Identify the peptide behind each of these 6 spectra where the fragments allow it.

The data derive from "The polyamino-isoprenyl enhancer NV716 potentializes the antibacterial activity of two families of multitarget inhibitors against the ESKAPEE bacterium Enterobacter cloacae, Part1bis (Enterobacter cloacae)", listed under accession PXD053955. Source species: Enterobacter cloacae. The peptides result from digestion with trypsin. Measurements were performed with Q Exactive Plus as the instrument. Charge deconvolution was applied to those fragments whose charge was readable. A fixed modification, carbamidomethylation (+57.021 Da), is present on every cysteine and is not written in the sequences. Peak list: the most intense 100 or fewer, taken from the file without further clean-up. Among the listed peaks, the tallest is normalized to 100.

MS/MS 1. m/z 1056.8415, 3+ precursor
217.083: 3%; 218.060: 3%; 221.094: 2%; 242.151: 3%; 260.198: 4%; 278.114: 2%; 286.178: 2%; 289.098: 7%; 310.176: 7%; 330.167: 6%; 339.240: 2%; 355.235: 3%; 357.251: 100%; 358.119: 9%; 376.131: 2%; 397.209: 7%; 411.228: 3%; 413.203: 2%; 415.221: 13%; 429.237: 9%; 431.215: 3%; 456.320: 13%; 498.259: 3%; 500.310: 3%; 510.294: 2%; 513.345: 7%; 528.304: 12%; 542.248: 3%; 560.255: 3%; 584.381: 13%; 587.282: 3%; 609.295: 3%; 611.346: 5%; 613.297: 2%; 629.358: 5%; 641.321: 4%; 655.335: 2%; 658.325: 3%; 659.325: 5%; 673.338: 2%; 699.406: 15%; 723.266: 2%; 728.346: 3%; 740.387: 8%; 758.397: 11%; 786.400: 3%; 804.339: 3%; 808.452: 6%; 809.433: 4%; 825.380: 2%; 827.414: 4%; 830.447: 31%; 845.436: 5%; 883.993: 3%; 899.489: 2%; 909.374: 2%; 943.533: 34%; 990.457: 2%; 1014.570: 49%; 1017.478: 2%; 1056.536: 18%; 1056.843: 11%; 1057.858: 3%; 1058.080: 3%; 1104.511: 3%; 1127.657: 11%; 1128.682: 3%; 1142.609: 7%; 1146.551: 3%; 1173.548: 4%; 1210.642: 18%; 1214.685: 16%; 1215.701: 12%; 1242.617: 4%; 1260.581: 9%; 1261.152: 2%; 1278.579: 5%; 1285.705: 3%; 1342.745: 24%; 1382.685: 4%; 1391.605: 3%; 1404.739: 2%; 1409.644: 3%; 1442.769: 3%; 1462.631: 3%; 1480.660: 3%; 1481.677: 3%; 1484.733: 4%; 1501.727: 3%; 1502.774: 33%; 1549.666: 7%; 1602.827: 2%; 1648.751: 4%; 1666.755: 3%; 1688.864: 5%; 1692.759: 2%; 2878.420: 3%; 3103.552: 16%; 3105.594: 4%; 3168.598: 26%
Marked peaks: 260.198 y2+ +IK; 357.251 y3+ +P; 456.320 y4+ +V; 513.345 y5+ +G; 584.381 y6+ +A; 699.406 y7+ +D; 830.447 y8+ +M; 943.533 y9+ +L; 1014.570 y10+ +A; 1127.657 y11+ +L; 1214.685 y12+ +S; 1342.745 y14+ +GA; 1502.774 y15+ +C; 1688.864 y17+ +SV; 286.178 b3+ +VVS; 415.221 b4+ +E; 528.304 b5+ +I; 629.358 b6+ +T; 758.397 b7+ +E; 845.436 b8+ +S; 339.240 y3-H2O+; 397.209 b4-H2O+; 510.294 b5-H2O+; 611.346 b6-H2O+; 740.387 b7-H2O+; 827.414 b8-H2O+; 1391.605 b14-NH3+; 1462.631 b15-NH3+; 1549.666 b16-NH3+; 1648.751 b17-NH3+; 500.310 a5+; 217.083 internal SE; 218.060 internal CG; 289.098 internal CGA; 330.167 internal SEI; 376.131 internal CGAS; 429.237 internal VSEI; 431.215 internal SEIT
Match: VVSEITESNGSSSMASVCGASLALMDAGVPIK selected as M+1
Confidence in the match: 90%
PTMs: only the fixed ones
Formula: C131H223N35O49S3
Monoisotopic mass: 3166.5196 Da
Matched intensity: 63%
Bonds covered: 20 of 31
Neutral mass: 3167.503 Da (M+1 peak)
Stretches of unproven order: V1-S3, N9-A15, S16-V17, G19-A20, I31-K32

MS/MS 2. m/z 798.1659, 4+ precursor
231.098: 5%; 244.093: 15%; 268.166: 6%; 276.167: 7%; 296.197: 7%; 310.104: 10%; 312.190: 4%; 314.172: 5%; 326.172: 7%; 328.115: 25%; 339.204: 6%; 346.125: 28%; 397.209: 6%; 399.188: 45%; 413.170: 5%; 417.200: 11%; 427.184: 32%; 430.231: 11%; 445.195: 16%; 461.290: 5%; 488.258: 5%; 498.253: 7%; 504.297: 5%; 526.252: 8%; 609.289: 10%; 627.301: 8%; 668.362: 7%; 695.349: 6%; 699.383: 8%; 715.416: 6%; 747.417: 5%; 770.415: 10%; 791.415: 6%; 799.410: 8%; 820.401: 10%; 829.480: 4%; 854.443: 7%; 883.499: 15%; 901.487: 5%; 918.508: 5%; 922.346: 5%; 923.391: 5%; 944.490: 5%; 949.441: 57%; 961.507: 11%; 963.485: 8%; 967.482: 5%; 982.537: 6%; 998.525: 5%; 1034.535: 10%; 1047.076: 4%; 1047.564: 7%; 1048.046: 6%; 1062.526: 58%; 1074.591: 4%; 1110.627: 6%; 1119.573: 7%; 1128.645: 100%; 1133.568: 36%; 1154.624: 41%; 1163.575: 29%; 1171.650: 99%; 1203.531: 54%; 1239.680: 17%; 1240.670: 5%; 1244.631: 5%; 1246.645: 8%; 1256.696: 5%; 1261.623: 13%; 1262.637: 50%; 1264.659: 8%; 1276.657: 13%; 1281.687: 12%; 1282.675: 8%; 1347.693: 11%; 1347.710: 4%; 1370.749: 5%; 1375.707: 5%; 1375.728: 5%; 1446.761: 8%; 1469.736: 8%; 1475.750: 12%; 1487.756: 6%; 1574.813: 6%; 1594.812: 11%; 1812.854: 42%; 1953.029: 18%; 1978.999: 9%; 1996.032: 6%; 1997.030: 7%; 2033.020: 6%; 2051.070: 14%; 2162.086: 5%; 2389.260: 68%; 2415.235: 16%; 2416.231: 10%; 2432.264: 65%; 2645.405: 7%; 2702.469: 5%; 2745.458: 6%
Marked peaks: none made
Match: no peptide assigned
Neutral mass: 3188.634 Da

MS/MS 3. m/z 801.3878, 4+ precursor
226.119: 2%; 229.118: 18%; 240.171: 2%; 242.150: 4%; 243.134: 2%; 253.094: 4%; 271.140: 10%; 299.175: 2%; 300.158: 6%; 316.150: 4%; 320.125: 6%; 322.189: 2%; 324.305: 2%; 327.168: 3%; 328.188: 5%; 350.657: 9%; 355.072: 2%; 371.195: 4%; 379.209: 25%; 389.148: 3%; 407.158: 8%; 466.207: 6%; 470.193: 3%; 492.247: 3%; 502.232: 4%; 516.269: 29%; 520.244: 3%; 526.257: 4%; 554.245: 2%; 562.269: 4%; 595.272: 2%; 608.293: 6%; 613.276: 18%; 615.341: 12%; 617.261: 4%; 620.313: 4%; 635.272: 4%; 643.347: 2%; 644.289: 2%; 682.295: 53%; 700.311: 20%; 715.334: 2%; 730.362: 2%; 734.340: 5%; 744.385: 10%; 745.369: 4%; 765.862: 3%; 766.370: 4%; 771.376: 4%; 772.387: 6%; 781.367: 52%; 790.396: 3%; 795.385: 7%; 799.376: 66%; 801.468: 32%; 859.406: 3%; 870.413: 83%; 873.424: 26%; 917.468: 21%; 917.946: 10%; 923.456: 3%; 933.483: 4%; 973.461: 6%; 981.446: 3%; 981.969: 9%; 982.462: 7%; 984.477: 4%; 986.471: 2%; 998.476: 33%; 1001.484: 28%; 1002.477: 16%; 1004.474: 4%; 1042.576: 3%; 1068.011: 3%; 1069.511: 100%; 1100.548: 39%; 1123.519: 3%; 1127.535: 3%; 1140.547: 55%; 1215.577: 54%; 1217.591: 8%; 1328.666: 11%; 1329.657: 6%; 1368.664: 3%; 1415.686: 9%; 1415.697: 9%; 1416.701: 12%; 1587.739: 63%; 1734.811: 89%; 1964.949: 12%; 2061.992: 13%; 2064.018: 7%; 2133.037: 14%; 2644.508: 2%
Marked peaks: 322.189 y2+ +FR; 379.209 y3+ +G; 516.269 y4+ +H; 615.341 y5+ +V; 744.385 y6+ +E; 873.424 y7+ +E; 1001.484 y8+ +Q; 1100.548 y9+ +V; 1215.577 y10+ +D; 608.293 y10++; 1328.666 y11+ +I; 1415.686 y12+ +S; 765.862 y13++ +D; 1587.739 y14+ +G; 1734.811 y15+ +F; 981.969 y17++ +EV; 2061.992 y18+ +V; 2133.037 y19+ +A; 253.094 b2+ +HD; 466.207 b4+ +VN; 613.276 b5+ +F; 700.311 b6+ +S; 350.657 b6++; 799.376 b7+ +V; 870.413 b8+ +A; 998.476 b9+ +Q; 1069.511 b10+ +A; 1140.547 b11+ +A; 620.313 b12++ +V; 1368.664 b13+ +E; 492.247 y8-H2O++; 859.406 y15-NH3++; 973.461 y17-NH3++; 1416.701 y26-H2O++; 595.272 b5-H2O+; 682.295 b6-H2O+; 781.367 b7-H2O+; 981.446 b9-NH3+; 526.257 b10-H2O++; 1123.519 b11-NH3+; 562.269 b11-NH3++; 771.376 a7+; 229.118 internal VE; 242.150 internal AAV; 271.140 internal AQA; 299.175 internal VAQ; 300.158 internal AVE; 316.150 internal DSI; 320.125 internal FGD; 328.188 internal VEV; 371.195 internal AAVE; 407.158 internal FGDS; 766.370 y13++ isotope; 982.462 y17++ isotope
Match: HDVNFSVAQAAVEVFGDSIDVQEEVHGFR selected as M+1
Confidence in the match: 99%
PTMs: none
Formula: C141H209N39O47
Monoisotopic mass: 3200.5163 Da
Matched intensity: 83%
Bonds covered: 25 of 28
Species: Enterobacter cloacae
Neutral mass: 3201.522 Da (M+1 peak)
Stretches of unproven order: H1-D2, V3-N4, F28-R29

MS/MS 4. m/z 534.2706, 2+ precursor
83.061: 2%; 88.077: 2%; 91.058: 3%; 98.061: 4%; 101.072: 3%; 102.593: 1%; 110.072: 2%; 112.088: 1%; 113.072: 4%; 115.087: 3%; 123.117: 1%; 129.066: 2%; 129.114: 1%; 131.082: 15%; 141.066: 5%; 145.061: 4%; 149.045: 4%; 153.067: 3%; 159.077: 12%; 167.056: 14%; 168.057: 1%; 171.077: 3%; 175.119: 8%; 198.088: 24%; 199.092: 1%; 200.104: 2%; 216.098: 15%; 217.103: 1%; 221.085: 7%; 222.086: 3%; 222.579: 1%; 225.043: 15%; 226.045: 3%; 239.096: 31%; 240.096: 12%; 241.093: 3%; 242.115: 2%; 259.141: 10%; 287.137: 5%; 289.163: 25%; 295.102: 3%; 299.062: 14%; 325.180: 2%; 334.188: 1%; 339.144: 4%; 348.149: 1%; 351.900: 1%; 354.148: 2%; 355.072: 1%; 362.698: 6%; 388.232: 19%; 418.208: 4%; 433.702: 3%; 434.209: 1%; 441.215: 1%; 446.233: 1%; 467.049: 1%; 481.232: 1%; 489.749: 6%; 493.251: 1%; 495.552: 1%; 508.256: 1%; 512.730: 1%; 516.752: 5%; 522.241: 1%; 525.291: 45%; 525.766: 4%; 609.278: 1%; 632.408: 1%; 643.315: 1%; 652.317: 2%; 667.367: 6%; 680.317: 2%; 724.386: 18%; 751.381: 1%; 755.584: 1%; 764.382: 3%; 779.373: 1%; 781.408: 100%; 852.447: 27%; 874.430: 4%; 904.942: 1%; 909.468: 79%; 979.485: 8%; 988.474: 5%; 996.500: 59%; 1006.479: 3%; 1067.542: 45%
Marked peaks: none made
Match: unknown
Neutral mass: 1066.527 Da

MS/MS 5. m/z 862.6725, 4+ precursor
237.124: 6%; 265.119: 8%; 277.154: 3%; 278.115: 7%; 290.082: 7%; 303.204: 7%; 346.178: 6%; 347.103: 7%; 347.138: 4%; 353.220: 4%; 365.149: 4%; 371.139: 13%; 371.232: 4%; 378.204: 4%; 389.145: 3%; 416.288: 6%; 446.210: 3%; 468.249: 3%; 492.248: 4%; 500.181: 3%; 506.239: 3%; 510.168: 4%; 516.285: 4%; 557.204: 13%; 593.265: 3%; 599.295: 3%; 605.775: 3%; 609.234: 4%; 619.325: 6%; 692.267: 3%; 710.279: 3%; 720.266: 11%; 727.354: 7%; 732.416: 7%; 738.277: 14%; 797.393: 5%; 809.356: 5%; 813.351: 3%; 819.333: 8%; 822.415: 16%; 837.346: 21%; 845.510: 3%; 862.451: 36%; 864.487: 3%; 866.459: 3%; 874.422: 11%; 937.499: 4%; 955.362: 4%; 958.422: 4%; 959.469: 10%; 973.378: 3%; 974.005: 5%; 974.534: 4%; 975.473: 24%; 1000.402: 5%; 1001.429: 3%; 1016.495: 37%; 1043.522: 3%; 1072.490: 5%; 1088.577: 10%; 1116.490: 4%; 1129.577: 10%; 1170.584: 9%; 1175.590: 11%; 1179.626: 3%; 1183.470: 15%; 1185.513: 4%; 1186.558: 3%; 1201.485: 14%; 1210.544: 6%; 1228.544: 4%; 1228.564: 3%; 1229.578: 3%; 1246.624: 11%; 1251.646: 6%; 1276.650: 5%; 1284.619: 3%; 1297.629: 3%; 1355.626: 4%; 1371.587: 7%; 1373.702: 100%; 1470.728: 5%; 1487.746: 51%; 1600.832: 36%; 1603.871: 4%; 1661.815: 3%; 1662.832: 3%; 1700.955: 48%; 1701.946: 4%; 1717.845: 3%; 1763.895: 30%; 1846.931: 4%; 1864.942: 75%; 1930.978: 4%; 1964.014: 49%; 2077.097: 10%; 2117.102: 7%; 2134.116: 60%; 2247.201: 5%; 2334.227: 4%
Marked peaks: 303.204 y3+ +VGK; 416.288 y4+ +I; 822.415 y8+; 959.469 y9+ +H; 1016.495 y10+ +G; 1129.577 y11+ +I; 1276.650 y12+ +F; 1373.702 y13+ +P; 1487.746 y14+ +N; 1600.832 y15+ +L; 1763.895 y16+ +Y; 1864.942 y17+ +T; 1964.014 y18+ +V; 2077.097 y19+ +I; 2134.116 y20+ +G; 2247.201 y21+ +I; 2334.227 y22+ +S; 389.145 b3+ +EVC; 738.277 b6+ +EGY; 837.346 b7+ +V; 1000.402 b8+ +Y; 1201.485 b10+ +NS; 1371.587 b12+ +IG; 1470.728 y14-NH3+; 1846.931 y17-H2O+; 974.005 y18-NH3++; 2117.102 y20-NH3+; 371.139 b3-H2O+; 500.181 b4-H2O+; 557.204 b5-H2O+; 720.266 b6-H2O+; 819.333 b7-H2O+; 1183.470 b10-H2O+; 710.279 a6+; 809.356 a7+; 237.124 internal TY-CO; 265.119 internal TY; 277.154 internal YL; 278.115 internal YN; 290.082 internal CE; 347.103 internal CEG; 347.138 internal YNS-H2O; 365.149 internal YNS; 371.232 internal SIGI; 378.204 internal TYL; 492.248 internal TYLN; 510.168 internal CEGY
Match: EVCEGYVYNSIGIVTYLNPFIGHHN(-nh3)GDIVGK
Confidence in the match: 70%
Neutral mass: 3446.661 Da

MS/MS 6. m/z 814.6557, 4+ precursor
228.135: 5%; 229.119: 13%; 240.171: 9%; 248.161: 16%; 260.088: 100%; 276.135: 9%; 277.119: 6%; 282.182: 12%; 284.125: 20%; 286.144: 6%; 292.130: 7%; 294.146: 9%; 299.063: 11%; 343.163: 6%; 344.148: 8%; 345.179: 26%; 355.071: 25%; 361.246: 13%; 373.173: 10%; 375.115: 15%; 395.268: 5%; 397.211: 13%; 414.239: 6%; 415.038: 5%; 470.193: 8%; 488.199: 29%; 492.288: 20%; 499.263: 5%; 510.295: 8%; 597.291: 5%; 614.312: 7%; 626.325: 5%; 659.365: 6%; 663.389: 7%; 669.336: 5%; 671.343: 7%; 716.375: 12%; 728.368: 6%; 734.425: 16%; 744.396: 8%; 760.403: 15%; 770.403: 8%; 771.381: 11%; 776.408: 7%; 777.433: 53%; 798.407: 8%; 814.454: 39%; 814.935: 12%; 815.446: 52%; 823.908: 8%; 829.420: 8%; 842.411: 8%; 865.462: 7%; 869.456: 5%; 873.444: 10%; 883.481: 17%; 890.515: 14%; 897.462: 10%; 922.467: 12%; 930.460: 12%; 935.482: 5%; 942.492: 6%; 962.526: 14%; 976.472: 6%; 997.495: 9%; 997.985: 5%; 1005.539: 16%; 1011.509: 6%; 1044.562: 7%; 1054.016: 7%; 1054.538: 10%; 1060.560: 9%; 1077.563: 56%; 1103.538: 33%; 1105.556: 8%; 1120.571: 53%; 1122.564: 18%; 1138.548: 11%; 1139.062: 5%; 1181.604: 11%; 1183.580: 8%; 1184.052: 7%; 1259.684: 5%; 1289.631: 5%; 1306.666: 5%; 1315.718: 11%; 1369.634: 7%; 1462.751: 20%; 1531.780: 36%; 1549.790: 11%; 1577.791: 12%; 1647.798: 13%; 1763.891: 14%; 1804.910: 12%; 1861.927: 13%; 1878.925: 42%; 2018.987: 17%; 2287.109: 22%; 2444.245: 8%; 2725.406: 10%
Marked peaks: 248.161 y2+ +TK; 361.246 y3+ +L; 492.288 y4+ +M; 663.389 y5+ +K(carb); 777.433 y6+ +N; 890.515 y7+ +I; 1005.539 y8+ +D; 1120.571 y9+ +D; 1306.666 y11+ +SV; 260.088 b3+ +SGD; 373.173 b4+ +I; 488.199 b5+ +D; 873.444 b16++; 760.403 y6-NH3+; 1103.538 y9-NH3+; 1289.631 y11-NH3+; 470.193 b5-H2O+; 1011.509 b10-H2O+; 2018.987 b19-H2O+; 345.179 a4+; 282.182 internal PAI; 284.125 internal DPA; 343.163 internal DIN; 344.148 internal DID; 395.268 internal PAII; 397.211 internal IDPA
Match: SGDIDPAIIFHLHDTLGM(ox)SVDDINK(carb)MLTK
Confidence in the match: 90%
PTMs: oxidation on M18 and carbamylation on K25
Formula: C141H227N37O47S2
Monoisotopic mass: 3254.5952 Da
Matched intensity: 37%
Bonds covered: 13 of 28
Species: Enterobacter cloacae
Neutral mass: 3254.594 Da
Stretches of unproven order: S1-D3, P6-L16, G17-M18, S19-V20, T28-K29